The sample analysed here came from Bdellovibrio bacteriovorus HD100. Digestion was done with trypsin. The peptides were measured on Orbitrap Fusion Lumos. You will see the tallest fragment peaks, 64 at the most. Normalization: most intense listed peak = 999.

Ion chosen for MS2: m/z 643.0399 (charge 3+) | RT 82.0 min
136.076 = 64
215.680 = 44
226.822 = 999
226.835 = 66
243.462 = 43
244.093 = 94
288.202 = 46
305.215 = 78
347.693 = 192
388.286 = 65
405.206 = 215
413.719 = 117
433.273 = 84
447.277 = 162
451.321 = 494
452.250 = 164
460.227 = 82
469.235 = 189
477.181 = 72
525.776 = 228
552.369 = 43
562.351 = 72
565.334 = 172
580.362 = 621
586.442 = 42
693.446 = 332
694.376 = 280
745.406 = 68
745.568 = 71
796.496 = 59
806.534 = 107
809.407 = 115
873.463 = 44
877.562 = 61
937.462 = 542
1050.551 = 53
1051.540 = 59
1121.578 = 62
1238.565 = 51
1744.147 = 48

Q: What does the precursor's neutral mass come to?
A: 1926.098 Da, from (m/z − 1.00728) × 3.

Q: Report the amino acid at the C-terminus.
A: K, that is, lysine.

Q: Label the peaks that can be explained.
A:
- 451.321: y1 +K[+304.2071]
- 580.362: y2 +E
- 693.446: y3 +L
- 806.534: y4 +L
- 877.562: y5 +A
- 452.250: b1 +[+304.2071]-M[+15.9949]
- 565.334: b2 +L
- 694.376: b3 +E
- 809.407: b4 +D
- 937.462: b5 +Q
- 1050.551: b6 +L
- 1121.578: b7 +A
- 562.351: y2-H2O
- 745.406: b4-CH4SO
- 873.463: b5-CH4SO
- 244.093: internal-DQ
- 305.215: tag ion

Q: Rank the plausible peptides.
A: [+304.2071]-M[+15.9949]LEDQLALLEK[+304.2071] - 90%; alternatively [+304.2071]-M[+15.9949]LEDQLAILEK[+304.2071] - 10%
Leucine and isoleucine cannot be told apart here.

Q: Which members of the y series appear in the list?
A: y1, y2, y3, y4 and y5.

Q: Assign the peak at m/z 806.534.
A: What appears at m/z 806.534 is y4, namely the last 4 residues (LLEK), charge 1+.

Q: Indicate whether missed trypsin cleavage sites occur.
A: No, none.

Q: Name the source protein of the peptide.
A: Cys/Met metabolism lyase (PLP-dependent) (Bd1386, Q6MN74), residues 80 to 90.